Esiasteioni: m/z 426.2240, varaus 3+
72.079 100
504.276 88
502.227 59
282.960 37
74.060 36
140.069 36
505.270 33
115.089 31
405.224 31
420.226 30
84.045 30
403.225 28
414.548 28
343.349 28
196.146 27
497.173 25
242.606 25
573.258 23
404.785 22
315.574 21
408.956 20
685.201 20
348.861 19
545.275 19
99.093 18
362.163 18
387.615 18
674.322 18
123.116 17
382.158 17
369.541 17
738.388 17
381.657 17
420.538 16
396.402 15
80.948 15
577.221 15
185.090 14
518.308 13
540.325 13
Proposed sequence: RDETATVTVER
Probability: 98%
Molecular formula: C51H89N17O21 | Mass error: +6.5 ppm | Intensity explained: 37% | Backbone bonds with an ion: 5 of 10 | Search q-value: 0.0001 | Precursor neutral mass: 1275.650 Da | Order not shown by the fragments: R1-T4, V9-R11
Fragment assignments:
y3	403.225
y4	504.276
b4	502.227
b5	573.258
b6	674.322
parent-NH3+++	420.538
V immonium	72.079
T immonium	74.060
E-H2O immonium	84.045

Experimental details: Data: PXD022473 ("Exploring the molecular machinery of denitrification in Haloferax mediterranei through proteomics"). The sample comes from Haloferax mediterranei ATCC 33500. Conditions of this sample: strain: R-4 (ATCC 33500); material: membrane fraction (detergent micelles); genotype: wild type; treatment: anaerobic with 50 mM nitrate (denitrifying); time: 6 days anaerobic incubation; medium: 20% salt water with 0.5% yeast extract; extract: Triton X-100 solubilised membrane proteins; method: reversed-phase peptide LC, positive ESI QTOF, Auto MS/MS. Proteins were proteolysed with trypsin. Dissociation method: CID.